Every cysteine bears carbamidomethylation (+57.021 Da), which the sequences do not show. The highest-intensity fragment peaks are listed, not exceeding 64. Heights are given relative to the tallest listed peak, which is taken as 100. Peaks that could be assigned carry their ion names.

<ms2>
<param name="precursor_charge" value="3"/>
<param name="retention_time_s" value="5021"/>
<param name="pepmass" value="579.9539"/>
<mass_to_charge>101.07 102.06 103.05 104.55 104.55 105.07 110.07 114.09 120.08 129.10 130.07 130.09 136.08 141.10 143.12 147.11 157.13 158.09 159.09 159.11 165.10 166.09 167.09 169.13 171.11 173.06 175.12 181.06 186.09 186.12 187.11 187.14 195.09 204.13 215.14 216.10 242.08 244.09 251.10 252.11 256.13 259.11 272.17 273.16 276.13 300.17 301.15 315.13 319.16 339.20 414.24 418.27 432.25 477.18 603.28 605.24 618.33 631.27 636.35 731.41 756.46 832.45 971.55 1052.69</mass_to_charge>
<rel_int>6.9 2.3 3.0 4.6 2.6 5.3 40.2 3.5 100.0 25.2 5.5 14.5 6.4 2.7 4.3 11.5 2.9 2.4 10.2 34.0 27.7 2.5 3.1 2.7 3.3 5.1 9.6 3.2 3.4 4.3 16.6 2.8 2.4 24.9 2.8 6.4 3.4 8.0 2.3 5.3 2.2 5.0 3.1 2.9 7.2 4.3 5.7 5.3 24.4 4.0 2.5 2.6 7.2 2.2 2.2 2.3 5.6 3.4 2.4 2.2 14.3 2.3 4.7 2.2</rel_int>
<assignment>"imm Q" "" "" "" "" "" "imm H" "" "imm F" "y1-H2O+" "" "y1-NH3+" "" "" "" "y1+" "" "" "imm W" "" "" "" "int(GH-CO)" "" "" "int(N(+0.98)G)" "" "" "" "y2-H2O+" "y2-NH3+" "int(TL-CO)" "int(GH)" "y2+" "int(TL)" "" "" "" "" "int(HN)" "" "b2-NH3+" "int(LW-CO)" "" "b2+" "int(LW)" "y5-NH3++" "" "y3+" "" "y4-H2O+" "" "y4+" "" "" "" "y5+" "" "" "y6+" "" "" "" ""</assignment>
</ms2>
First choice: FQGGHNAGHTLWIN(+0.98)GK
Conf.: very high, 99%
Explained intensity: 63% | Backbone bonds with an ion: 7 of 15 | From protein: Adenylosuccinate synthetase (purA, Q7WHP1) | Protein positions: 38-53 | Order taken from the database: F1-Q2, G3-T10

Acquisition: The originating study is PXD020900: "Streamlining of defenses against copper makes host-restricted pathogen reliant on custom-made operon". The sample analysed here came from Bordetella bronchiseptica. Enzyme used for proteolysis: trypsin. Acquisition was done on Q Exactive.